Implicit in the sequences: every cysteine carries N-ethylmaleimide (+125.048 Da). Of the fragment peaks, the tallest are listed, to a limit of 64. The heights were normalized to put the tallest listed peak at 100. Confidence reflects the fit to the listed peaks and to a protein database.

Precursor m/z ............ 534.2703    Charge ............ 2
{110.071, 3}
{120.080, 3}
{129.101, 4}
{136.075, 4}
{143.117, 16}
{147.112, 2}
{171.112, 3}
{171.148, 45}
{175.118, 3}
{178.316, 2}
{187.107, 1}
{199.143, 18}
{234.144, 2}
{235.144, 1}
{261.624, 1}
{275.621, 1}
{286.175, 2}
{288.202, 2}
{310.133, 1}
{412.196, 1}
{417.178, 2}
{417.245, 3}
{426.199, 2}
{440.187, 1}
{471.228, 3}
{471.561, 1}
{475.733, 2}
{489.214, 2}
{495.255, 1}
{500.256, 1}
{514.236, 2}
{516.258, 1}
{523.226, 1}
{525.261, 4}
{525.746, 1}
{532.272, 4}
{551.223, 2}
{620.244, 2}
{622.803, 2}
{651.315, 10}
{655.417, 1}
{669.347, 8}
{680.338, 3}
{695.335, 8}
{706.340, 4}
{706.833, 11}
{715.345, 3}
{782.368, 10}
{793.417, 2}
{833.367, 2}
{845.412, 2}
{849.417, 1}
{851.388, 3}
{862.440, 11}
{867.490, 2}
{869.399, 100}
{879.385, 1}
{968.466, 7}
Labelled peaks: y(1) = 175.118; y(2) = 288.202; y(3) = 417.245; y(4) = 532.272; y(5) = 695.335; y(6) = 782.368; y(7) = 869.399; y(8) = 968.466; b(2) = 199.143; b(3) = 286.175; y(7)-H2O = 851.388; y(7)-H2O++ = 426.199; y(8)-H2O++ = 475.733; a(2) = 171.148; precursor-H2O++ = 525.261; internal VS = 187.107; immonium Y = 136.075
Peptide: VVSSYDELR
Estimated probability: 0.99
Formula: C46H74N12O17
Precursor error: -3.2 ppm
Explained intensity: 64%
Backbone bonds with an ion: 8 of 8
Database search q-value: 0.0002
Observed mass: 1066.526 Da
Order not shown by the fragments: none

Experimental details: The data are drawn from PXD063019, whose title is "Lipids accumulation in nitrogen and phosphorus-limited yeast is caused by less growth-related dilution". The study's record names Yarrowia lipolytica and Rhodotorula toruloides. Conditions of this sample: strain: IFO0880; material: cells; method: label-free data-dependent acquisition, Orbitrap Fusion Lumos. Protein cleavage by trypsin. The experiment used HCD for fragmentation.